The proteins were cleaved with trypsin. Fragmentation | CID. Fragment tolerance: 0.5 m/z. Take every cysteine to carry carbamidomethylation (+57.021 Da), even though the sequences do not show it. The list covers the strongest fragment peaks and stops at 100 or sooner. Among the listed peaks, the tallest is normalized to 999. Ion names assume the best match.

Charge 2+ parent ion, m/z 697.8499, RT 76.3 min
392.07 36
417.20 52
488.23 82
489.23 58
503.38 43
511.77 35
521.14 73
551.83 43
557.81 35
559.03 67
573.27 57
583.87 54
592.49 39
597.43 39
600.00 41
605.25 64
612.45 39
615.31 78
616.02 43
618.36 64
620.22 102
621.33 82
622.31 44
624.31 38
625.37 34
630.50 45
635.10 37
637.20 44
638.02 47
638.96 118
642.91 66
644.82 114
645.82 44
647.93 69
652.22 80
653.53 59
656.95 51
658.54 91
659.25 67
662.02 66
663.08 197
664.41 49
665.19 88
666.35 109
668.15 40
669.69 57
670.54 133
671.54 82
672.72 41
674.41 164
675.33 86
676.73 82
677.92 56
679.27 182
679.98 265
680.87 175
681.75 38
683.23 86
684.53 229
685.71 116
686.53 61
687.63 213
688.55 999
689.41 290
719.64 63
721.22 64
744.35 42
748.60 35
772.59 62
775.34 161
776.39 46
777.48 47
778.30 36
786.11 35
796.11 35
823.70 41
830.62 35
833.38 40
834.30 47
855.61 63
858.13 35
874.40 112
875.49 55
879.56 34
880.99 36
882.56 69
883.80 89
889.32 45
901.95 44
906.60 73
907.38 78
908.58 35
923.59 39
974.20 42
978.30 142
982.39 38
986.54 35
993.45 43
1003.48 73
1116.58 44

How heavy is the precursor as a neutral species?
1393.685 Da [(m/z − 1.00728) × 2].

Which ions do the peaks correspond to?
y3 +ELR 417.20, y4 +A 488.23, y5 +W 674.41, y6 +T 775.34, y7 +V 874.40, y8 +E 1003.48, y9 +L 1116.58, b3 +DYL 392.07, b4 +E 521.14, b5 +V 620.22, b6 +T 721.22, b7 +W 907.38, b8 +A 978.30, b7-H2O 889.32, precursor-H2O²⁺ 688.55, y5 iso1 675.33, y6 iso1 776.39, y7 iso1 875.49

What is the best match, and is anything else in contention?
DYLEVTWAELR [99%]

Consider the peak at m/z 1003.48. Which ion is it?
At m/z 1003.48 the ion is y8, which denotes the last 8 residues (EVTWAELR), charge 1+.

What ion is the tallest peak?
m/z 688.55 is labelled precursor-H2O²⁺, which refers to the whole peptide after loss of water.

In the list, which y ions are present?
y3, y4, y5, y6, y7, y8 and y9.